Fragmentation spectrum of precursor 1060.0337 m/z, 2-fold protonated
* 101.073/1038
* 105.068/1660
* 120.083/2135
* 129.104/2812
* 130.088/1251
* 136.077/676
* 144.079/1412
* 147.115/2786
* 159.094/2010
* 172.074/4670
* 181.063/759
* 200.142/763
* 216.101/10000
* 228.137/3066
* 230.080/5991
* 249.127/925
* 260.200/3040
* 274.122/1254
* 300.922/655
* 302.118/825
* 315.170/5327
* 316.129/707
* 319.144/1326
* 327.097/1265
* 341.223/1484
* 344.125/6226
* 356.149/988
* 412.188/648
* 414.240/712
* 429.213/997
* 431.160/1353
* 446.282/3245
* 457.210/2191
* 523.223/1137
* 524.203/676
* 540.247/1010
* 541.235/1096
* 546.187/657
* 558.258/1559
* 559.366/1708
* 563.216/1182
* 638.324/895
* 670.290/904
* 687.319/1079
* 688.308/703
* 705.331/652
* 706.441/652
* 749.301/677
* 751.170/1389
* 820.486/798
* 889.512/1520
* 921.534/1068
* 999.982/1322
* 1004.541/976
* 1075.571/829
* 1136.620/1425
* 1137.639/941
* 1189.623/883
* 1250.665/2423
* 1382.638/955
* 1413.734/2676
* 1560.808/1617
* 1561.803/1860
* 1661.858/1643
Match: DNNLTFYNSQTNFLWIK picked at isotope +1
Confidence: 0.90
PTMs: none | Chemical formula: C98H140N24O29 | Calculated monoisotopic mass: 2117.0218 Da | Share of listed intensity explained: 66% | Bond coverage: 14 of 16
Peaks accounted for: 101.073 is imm Q, 120.083 is imm F, 129.104 is y1-H2O, 130.088 is y1-NH3, 136.077 is imm Y, 147.115 is y1, 159.094 is imm W, 200.142 is internal-NL-CO, 216.101 is internal-SQ, 228.137 is internal-NL, 230.080 is b2, 249.127 is internal-TF, 260.200 is y2, 316.129 is a3, 327.097 is b3-NH3, 344.125 is b3, 429.213 is a4, 446.282 is y3, 457.210 is b4, 540.247 is b5-H2O, 541.235 is b5-NH3, 558.258 is b5, 559.366 is y4, 687.319 is b6-H2O, 688.308 is b6-NH3, 705.331 is b6, 706.441 is y5, 820.486 is y6, 921.534 is y7, 1136.620 is y9, 1250.665 is y10, 1413.734 is y11, 1560.808 is y12, 1561.803 is y12 isotope, 1661.858 is y13

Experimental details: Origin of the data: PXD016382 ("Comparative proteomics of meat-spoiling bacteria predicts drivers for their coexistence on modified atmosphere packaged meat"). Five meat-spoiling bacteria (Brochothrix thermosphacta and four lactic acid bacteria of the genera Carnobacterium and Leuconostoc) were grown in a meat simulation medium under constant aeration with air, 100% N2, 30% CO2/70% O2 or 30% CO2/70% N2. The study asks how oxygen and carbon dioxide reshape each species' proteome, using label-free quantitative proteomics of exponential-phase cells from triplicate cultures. Experimental condition: material: bacterial cells; medium: meat simulation medium; time: exponential growth phase. Protease for the digest: trypsin. Spectra from Q Exactive HF-X, fragmentation method HCD.